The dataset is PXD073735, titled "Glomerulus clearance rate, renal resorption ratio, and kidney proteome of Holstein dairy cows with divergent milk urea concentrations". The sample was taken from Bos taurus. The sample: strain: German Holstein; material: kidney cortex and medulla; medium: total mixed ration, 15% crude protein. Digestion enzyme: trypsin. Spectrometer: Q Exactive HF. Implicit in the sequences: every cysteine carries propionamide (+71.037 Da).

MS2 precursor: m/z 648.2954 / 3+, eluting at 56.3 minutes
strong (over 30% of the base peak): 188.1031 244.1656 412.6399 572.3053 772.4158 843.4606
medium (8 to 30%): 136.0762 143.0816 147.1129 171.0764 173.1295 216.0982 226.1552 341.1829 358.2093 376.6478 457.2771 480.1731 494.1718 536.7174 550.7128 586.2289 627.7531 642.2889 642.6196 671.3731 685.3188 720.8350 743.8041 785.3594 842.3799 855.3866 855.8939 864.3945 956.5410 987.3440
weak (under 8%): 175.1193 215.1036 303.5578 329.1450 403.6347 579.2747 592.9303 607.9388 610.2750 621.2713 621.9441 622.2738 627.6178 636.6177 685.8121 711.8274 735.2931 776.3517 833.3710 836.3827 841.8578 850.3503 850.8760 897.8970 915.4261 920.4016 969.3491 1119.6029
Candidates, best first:
- NTGTEAPDYLATVDVNPK with a calcium ion in place of two protons (+37.947 Da) (unlocalised)	very likely
Species: Bos taurus
Fragment assignments: [(147.1129, "y1"), (244.1656, "y2"), (358.2093, "y3"), (457.2771, "y4"), (572.3053, "y5"), (671.3731, "y6"), (772.4158, "y7"), (843.4606, "y8"), (956.5410, "y9"), (1119.6029, "y10"), (685.3188, "y12^2+"), (720.8350, "y13^2+"), (785.3594, "y14^2+"), (864.3945, "y16^2+"), (216.0982, "b2"), (987.3440, "b9"), (226.1552, "y2-H2O"), (341.1829, "y3-NH3"), (711.8274, "y13-H2O^2+"), (776.3517, "y14-H2O^2+"), (855.3866, "y16-H2O^2+"), (188.1031, "a2"), (642.2889, "prec-H2O^3+"), (642.6196, "prec-NH3^3+"), (215.1036, "int(VD)"), (329.1450, "int(DVN)"), (136.0762, "imm. Y"), (855.8939, "y16-H2O^2+ 13C")]